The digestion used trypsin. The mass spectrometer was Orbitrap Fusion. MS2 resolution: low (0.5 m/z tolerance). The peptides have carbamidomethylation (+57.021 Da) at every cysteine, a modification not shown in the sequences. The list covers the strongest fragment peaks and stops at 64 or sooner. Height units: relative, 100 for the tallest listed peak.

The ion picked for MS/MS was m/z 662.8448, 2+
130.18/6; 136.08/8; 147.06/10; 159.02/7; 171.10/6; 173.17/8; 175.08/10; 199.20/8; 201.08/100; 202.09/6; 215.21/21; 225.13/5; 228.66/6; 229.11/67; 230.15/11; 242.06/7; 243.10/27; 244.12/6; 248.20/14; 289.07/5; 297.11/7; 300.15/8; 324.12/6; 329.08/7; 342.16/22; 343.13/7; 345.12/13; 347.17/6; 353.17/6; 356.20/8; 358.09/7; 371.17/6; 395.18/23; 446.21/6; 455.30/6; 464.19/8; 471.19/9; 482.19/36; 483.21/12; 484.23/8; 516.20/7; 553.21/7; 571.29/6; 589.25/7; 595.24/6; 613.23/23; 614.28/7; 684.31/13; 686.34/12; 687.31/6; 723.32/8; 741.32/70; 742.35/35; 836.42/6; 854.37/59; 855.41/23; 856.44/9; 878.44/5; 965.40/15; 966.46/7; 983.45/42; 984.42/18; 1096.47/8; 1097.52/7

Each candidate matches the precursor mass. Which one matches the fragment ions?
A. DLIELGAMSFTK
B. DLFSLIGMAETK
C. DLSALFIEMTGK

Option: A; peptide: DLIELGAMSFTK.

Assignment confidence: 0.99
Peak labels: y1 +K at 147.06 | y2 +T at 248.20 | y3 +F at 395.18 | y4 +S at 482.19 | y5 +M at 613.23 | y6 +A at 684.31 | y7 +G at 741.32 | y7 2+ at 371.17 | y8 +L at 854.37 | y9 +E at 983.45 | y10 +I at 1096.47 | b2 +DL at 229.11 | b3 +I at 342.16 | b4 +E at 471.19 | y4-H2O at 464.19 | y5-H2O at 595.24 | y7-H2O at 723.32 | y8-H2O at 836.42 | y9-H2O at 965.40 | b3-H2O at 324.12 | a2 at 201.08 | y4 isotope at 483.21 | y5 isotope at 614.28 | y7 isotope at 742.35 | y8 isotope at 855.41 | y9 isotope at 984.42 | y10 isotope at 1097.52